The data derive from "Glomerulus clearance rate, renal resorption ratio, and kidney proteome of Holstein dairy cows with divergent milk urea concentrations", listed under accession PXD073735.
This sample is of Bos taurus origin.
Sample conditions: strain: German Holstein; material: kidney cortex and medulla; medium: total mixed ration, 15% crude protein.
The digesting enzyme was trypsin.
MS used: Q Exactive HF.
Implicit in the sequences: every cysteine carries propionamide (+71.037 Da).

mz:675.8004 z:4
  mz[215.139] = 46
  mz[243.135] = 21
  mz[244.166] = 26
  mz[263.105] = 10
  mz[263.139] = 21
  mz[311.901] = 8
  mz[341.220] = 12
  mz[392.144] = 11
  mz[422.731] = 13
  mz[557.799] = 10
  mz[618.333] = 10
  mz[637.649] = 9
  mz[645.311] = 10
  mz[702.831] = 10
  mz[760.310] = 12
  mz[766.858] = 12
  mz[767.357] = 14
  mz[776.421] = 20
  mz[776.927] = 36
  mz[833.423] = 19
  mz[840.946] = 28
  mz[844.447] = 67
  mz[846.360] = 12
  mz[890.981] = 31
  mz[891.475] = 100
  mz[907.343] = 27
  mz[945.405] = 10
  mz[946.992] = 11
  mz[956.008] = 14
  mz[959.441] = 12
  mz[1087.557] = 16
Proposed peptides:
1) DSAQKDDM[+15.9949]IFEDCGN[+0.9840]VPSELKDR (prob. 80%)
2) DSAQKDDM[+15.9949]IFEDCGNVPSELKDR picked at isotope +1 (prob. 5%)
Observed mass: 2699.172 Da
Matched peaks under the best match: y(7) at 844.45, y(7)++ at 422.73, y(11)++ at 645.31, y(12)++ at 702.83, y(13)++ at 767.36, b(7) at 760.31, b(8) at 907.34, FED internal at 392.14